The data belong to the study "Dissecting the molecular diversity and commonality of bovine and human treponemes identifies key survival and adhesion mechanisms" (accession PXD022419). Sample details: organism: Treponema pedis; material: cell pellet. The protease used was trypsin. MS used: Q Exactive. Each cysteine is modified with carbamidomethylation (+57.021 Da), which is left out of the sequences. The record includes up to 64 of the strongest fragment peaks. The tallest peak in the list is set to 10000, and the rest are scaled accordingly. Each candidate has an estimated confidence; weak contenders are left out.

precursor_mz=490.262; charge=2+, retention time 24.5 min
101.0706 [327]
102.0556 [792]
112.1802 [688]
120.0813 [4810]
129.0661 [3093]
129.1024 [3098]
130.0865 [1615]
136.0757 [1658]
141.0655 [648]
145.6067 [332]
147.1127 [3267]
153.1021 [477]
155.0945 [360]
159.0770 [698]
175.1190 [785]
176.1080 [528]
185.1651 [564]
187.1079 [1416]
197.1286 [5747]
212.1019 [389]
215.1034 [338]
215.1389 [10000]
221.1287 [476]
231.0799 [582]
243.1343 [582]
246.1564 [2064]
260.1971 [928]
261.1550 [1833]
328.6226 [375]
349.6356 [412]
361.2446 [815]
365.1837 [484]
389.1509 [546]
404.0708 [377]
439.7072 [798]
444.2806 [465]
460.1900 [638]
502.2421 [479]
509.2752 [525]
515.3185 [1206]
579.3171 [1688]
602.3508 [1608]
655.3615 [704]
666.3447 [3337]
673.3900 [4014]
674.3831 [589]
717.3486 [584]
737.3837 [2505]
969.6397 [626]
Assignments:
147.1127  y1
260.1971  y2
361.2446  y3
579.3171  y5
666.3447  y6
737.3837  y7
243.1343  b2
129.1024  y1-H2O
130.0865  y1-NH3
444.2806  y4-CH4SO
515.3185  y5-CH4SO
602.3508  y6-CH4SO
673.3900  y7-CH4SO
102.0556  a1
215.1389  a2
Leading candidate: EIASAM[Oxidation]TIK, probability 99%
Modifications: oxidation on M6
Formula: C41H74N10O15S
Matched intensity: 51%
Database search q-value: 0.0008
Protein: Urocanate hydratase (hutU, S5ZXF6)
Observed mass: 978.509 Da
Order not fixed by the main ion series: E1-I2, A5-M6